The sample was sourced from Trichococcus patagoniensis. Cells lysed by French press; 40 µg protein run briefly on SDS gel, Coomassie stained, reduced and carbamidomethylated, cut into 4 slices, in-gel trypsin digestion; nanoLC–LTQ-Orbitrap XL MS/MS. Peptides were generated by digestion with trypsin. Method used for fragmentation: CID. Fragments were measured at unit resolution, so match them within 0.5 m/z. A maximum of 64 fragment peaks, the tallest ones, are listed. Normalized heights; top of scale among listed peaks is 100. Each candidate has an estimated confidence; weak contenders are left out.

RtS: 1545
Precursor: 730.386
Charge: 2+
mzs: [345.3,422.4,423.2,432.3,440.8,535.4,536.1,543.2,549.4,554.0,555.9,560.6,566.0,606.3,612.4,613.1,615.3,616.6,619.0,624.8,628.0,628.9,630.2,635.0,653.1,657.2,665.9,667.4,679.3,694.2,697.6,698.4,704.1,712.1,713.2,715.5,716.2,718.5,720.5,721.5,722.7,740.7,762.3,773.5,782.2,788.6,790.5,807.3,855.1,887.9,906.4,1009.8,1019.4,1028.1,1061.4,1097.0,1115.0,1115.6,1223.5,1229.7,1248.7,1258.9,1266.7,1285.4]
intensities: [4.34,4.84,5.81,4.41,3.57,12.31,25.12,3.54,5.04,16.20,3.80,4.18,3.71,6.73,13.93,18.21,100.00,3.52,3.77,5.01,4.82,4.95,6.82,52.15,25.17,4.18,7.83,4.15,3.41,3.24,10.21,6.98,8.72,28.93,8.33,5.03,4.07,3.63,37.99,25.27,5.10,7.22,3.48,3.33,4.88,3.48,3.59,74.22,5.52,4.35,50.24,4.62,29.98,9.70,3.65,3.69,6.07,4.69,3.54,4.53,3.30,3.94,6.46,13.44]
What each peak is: y3 +GLR = 345.3 | y7 = 807.3 | y8 +V = 906.4 | y9 +I = 1019.4 | y11++ +PI = 615.3 | b5 = 554.0 | b6 +V = 653.1 | b9 +SC(cam)Q = 1028.1 | b12 +SGL = 1285.4 | b4-H2O = 423.2 | b5-H2O = 536.1
Candidate peptides:
1) ETPIIVSC(cam)QSGLR (99%)
Modified residues: carbamidomethylation on C8 | Elemental formula: C61H106N18O21S | Monoisotopic mass: 1458.7501 Da | Matched intensity: 46% | Backbone bonds with an ion: 7 of 12 | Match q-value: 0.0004 | Taxon: Trichococcus patagoniensis